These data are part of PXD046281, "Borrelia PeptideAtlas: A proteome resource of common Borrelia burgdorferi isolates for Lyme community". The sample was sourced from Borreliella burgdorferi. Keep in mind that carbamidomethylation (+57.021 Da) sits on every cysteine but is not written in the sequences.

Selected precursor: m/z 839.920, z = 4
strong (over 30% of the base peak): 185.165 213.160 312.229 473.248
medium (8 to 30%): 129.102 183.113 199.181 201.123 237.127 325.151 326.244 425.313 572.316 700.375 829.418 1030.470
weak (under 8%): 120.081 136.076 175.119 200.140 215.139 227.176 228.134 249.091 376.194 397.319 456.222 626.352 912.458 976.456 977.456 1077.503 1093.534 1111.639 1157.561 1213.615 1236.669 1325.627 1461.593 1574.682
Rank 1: no reliable match